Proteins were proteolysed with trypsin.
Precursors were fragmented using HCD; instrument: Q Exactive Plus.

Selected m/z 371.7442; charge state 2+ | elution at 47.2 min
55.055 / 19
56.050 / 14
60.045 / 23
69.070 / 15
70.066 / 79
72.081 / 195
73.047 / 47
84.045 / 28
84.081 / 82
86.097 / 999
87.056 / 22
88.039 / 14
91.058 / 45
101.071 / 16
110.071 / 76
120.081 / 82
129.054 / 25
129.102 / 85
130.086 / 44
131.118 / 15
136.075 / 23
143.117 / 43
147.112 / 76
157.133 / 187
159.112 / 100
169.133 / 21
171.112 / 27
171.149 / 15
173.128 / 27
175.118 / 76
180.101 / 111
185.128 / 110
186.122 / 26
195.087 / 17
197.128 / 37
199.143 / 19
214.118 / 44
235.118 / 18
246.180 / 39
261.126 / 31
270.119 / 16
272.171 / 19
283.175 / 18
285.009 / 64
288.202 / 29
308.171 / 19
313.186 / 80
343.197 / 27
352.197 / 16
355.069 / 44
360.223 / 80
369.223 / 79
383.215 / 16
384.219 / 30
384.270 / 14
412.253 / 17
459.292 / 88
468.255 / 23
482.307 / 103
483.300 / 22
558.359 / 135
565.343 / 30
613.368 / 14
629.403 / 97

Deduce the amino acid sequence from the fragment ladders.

The precursor at m/z 371.7442 with charge 2+ has a neutral mass of 741.474 Da.

Reading from the C-terminal end, the y series starts at water plus a proton (19.018):
y1 147.112: +128.094 = K
y2 246.180: +99.068 = V
y3 360.223: +114.043 = N
y4 459.292: +99.069 = V
y5 558.359: +99.067 = V
From the last y ion to the whole peptide (MH+): 184.12 = a gap (could be A + L/I, in either order)

What the steps support is <184.12>VVNVK; they leave the rest open.

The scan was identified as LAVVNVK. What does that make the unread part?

184.12 = LA (calculated 184.121)
The whole peptide comes to 741.475 Da, against 741.474 measured.

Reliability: near certain, 99%
Identified fragments: immonium V at 72.081, immonium K-NH3 at 84.081, immonium L/I at 86.097, immonium N at 87.056, y1-H2O at 129.102, y1-NH3 at 130.086, internal AV-CO at 143.117, y1 at 147.112, a2 at 157.133, internal AV at 171.112, internal VV-CO at 171.149, b2 at 185.128, internal VN-CO at 186.122, internal VV at 199.143, internal VN at 214.118, y2 at 246.180, internal VVN at 313.186, y3-NH3 at 343.197, y3 at 360.223, internal VVNV at 412.253, y4 at 459.292, y5 at 558.359